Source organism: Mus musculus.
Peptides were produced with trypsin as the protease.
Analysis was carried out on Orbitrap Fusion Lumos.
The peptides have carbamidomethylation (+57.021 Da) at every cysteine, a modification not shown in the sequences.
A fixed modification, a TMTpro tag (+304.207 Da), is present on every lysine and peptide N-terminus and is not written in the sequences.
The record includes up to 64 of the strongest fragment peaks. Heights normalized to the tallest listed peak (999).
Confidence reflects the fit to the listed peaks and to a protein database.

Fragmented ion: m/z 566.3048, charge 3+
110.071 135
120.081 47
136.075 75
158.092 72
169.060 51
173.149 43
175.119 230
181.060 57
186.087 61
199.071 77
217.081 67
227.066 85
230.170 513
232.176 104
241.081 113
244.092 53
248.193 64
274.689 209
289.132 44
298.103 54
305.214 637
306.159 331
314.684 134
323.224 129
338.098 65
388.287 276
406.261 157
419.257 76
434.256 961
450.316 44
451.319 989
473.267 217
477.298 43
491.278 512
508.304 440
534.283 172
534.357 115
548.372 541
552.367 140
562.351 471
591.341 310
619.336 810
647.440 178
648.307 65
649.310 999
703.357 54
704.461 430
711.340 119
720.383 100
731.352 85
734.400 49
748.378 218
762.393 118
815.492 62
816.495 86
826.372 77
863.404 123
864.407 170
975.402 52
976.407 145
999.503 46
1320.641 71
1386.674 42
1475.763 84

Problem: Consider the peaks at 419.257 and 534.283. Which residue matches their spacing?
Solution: The gap is 115.026, which matches aspartate (D), residue mass 115.027.

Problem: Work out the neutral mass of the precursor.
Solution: 1695.893 Da = 3 × (m/z − 1.00728).

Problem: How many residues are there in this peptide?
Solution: Residues: 10.

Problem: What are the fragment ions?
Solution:
274.689  y2++
305.214  tag ion
419.257  b1
451.319  y1
534.283  b2
548.372  y2
649.310  b3
734.400  a4
762.393  b4

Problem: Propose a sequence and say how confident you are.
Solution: NDDITDGNPK
Chance of being right: 99%

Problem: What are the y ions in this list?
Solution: y1 and y2.

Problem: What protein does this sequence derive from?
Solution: Dystonin (Dst, Q91ZU6), residues 115 to 124 (other genes whose proteins hold it: 1).